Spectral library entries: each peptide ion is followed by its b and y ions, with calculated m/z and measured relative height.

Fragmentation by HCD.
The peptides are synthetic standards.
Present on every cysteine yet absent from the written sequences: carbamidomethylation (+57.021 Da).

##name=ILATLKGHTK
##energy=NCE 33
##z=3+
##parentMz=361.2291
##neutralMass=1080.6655
# mz,RelativeIntensity,ion
570.336,999,y5
442.241,850,y4
147.113,776,y1
248.160,548,y2
683.420,472,y6
784.468,468,y7
428.256,379,y8^2
392.737,359,y7^2
385.219,295,y3
855.505,187,y8
227.175,185,b2
342.214,125,y6^2
484.798,124,y9^2
285.672,70,y5^2

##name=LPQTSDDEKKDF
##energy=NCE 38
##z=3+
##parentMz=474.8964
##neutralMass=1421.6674
# mz,RelativeIntensity,ion
409.208,999,y3
166.086,898,y1
537.303,766,y4
391.190,558,y6^2
492.219,503,y8^2
448.703,410,y7^2
983.432,409,y8
781.373,387,y6
281.113,386,y2
666.346,369,y5
1084.479,317,y9
211.144,315,b2
896.400,313,y7
542.743,241,y9^2
333.676,232,y5^2

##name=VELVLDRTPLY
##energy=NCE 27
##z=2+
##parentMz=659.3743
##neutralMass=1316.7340
# mz,RelativeIntensity,ion
229.118,999,b2
342.202,793,b3
877.478,726,y7
976.546,317,y8
764.394,314,y6
1089.630,286,y9
441.271,222,b4
392.218,215,y3
926.531,182,b8
182.081,151,y1
545.319,83,y9^2
649.367,78,y5
1136.667,74,b10
463.769,56,b8^2
512.295,56,b9^2
568.837,47,b10^2
493.266,43,y4
825.483,41,b7
554.355,35,b5
1218.673,25,y10
295.165,25,y2
439.243,22,y7^2
488.777,18,y8^2
609.840,12,y10^2
669.382,8,b6
1023.583,4,b9
325.187,2,y5^2

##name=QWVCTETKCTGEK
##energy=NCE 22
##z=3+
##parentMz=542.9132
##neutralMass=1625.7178
# mz,RelativeIntensity,ion
607.263,999,y10^2
656.797,598,y11^2
527.248,274,y9^2
147.113,64,y1
476.724,55,y8^2
749.837,29,y12^2
412.203,27,y7^2
315.145,26,b2
361.679,16,y6^2

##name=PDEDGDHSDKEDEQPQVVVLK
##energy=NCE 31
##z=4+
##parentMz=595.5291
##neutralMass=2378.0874
# mz,RelativeIntensity,ion
782.513,999,y7
391.760,966,y7^2
557.402,294,y5
147.113,281,y1
533.201,261,b14^3
260.197,235,y2
799.298,220,b14^2
458.334,202,y4
213.087,190,b2
685.461,188,y6
735.269,165,b13^2
761.352,145,y20^3
457.157,136,b4
359.265,135,y3
608.238,130,b16^3
670.747,128,b12^2
490.515,114,b13^3
565.552,107,b15^3
629.205,99,b6
342.130,97,b3
383.636,93,b7^2
613.234,92,b11^2
484.665,91,b9^2
641.261,78,b17^3
807.423,68,y14^2
447.501,66,b12^3
642.346,35,y11^2

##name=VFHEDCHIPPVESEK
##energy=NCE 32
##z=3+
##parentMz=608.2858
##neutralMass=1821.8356
# mz,RelativeIntensity,ion
785.404,999,y7
393.206,409,y7^2
463.185,252,b7^2
688.351,240,y6
925.362,217,b7
788.303,120,b6
384.203,67,b3
788.857,65,y13^2
344.679,64,y6^2
492.230,62,y4
147.113,59,y1
628.273,57,b5
1038.446,56,b8
774.351,49,b13^2
363.187,41,y3
591.298,41,y5
519.727,30,b8^2
720.327,27,y12^2
513.246,23,b4
898.488,21,y8
247.144,21,b2
598.292,16,y10^2
518.277,10,y9^2
568.253,9,b9^2

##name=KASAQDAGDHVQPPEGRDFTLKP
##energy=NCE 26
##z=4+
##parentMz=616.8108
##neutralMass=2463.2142
# mz,RelativeIntensity,ion
783.724,999,b22^3
116.071,823,y1
741.026,538,b21^3
604.786,459,b12^2
779.380,210,y22^3
540.757,190,b11^2
601.294,175,b6
628.835,168,y11^2
491.223,167,b10^2
621.983,164,y17^3
703.331,161,b20^3
755.701,107,y21^3
467.261,96,y8^2
766.360,93,b15^2
1111.035,84,b21^2
582.284,70,b17^3
579.297,68,y15^3
1208.565,67,b12
742.399,65,y13^2
844.380,64,b9
1080.507,62,b11
244.166,59,y2
653.313,52,b13^2

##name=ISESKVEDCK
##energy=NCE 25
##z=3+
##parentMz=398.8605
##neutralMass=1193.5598
# mz,RelativeIntensity,ion
541.245,999,y9^2
307.143,215,y2
433.208,129,y7^2
497.729,80,y8^2
650.281,48,y5
201.123,43,b2
147.113,40,y1
551.213,35,y4
865.408,30,y7
422.170,23,y3

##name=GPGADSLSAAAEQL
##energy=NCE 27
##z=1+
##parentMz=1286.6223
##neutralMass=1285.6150
# mz,RelativeIntensity,ion
1027.469,999,b12
827.389,923,b10
1155.528,851,b13
898.427,786,b11
756.352,645,b9
598.283,500,b7
398.167,488,b5
685.315,361,b8
689.346,342,y7
485.199,124,b6
260.160,124,y2
889.463,119,y9
602.314,106,y6
802.430,100,y8
531.277,86,y5
389.203,79,y3
460.240,75,y4
283.140,59,b4
1229.601,56,y13
1132.548,56,y12
1004.490,33,y10
212.103,15,b3
155.081,14,b2

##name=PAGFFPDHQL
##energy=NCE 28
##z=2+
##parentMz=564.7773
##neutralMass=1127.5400
# mz,RelativeIntensity,ion
609.299,999,y5
960.457,724,y8
169.097,608,b2
756.367,544,y6
1031.495,512,y9
499.230,414,b9^2
373.187,383,b4
226.119,367,b3
520.255,274,b5
397.219,253,y3
869.394,193,b8
435.201,106,b8^2
260.160,101,y2
903.436,101,y7
732.335,96,b7
512.246,62,y4
617.308,16,b6
132.102,16,y1
378.687,15,y6^2
997.453,9,b9
516.251,8,y9^2
305.153,5,y5^2

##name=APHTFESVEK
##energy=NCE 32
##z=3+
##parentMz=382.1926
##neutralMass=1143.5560
# mz,RelativeIntensity,ion
462.256,999,y4
147.113,875,y1
276.155,734,y2
839.415,516,y7
488.740,509,y8^2
537.267,507,y9^2
375.224,276,y3
591.298,273,y5
738.367,206,y6
306.156,191,b3
407.204,178,b4
554.272,134,b5
169.097,129,b2
683.315,102,b6
976.473,102,y8
231.632,84,y4^2
342.161,62,b6^2
770.347,57,b7